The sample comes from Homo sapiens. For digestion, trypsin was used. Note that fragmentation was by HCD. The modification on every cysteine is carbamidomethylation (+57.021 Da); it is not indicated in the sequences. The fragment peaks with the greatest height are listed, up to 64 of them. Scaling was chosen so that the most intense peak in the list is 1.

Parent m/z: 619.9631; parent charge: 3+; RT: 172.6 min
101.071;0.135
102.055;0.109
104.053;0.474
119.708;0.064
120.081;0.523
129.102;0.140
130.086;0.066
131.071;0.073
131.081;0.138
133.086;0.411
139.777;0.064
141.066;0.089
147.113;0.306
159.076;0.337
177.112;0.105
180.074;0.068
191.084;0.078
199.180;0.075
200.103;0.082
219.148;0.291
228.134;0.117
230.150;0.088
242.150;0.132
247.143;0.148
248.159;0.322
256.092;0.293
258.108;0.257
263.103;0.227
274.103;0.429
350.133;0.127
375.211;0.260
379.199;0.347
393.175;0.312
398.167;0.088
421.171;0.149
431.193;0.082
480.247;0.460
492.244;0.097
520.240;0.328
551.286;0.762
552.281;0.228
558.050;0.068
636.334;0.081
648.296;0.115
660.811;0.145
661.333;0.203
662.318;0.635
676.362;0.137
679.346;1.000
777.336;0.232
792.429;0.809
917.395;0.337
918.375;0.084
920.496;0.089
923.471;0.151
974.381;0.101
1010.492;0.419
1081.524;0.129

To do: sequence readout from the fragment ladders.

The neutral mass is 1856.867 Da for the 3+ precursor at m/z 619.9631.

We read the y series from the C-terminus, starting from water plus a proton (19.018):
y1 147.113: +128.095 = K
y2 248.159: +101.046 = T
y3 379.199: +131.040 = M
y4 480.247: +101.048 = T
y5 551.286: +71.039 = A
y6 679.346: +128.060 = Q
y7 792.429: +113.083 = L/I
y8 923.471: +131.042 = M
y9 1010.492: +87.021 = S
y10 1081.524: +71.032 = A
From the end of the y ladder to the whole peptide (MH+): 776.35 = an unassigned stretch

The b ions, taken from the N-terminus, build up from a proton (1.007):
b2 159.076: +158.069 = a gap that fits A + S, or G + T (order open)
b3 274.103: +115.027 = D
b4 421.171: +147.068 = F
b5 520.240: +99.069 = V
b6 648.296: +128.056 = Q
b7 777.336: +129.040 = E

Reading, N- to C-terminus: [gap 158.069]DFVQEASMLQATMTK (unresolved stretches are given as masses). Each L may be isoleucine.

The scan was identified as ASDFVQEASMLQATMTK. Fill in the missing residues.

158.069 Da is AS, whose residues add up to 158.069.
Whole peptide: calculated 1856.865 Da, measured 1856.867.

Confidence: 0.99
Labelled peaks: 101.071 (Imm-Q) | 102.055 (Imm-E) | 104.053 (Imm-M) | 120.081 (Imm-F) | 129.102 (y1-H2O) | 130.086 (y1-NH3) | 131.081 (a2) | 141.066 (b2-H2O) | 147.113 (y1) | 159.076 (b2) | 200.103 (int. QA) | 219.148 (int. FV-CO) | 228.134 (int. VQ) | 230.150 (y2-H2O) | 242.150 (int. LQ) | 247.143 (int. FV) | 248.159 (y2) | 256.092 (b3-H2O) | 258.108 (int. QE) | 263.103 (int. DF) | 274.103 (b3) | 350.133 (int. SDF) | 379.199 (y3) | 393.175 (a4) | 421.171 (b4) | 480.247 (y4) | 492.244 (a5) | 520.240 (b5) | 551.286 (y5) | 648.296 (b6) | 660.811 (y12-H2O++) | 661.333 (y6-H2O) | 662.318 (y6-NH3) | 679.346 (y6) | 777.336 (b7) | 792.429 (y7) | 917.395 (b9-H2O) | 918.375 (b9-NH3) | 923.471 (y8) | 1010.492 (y9) | 1081.524 (y10)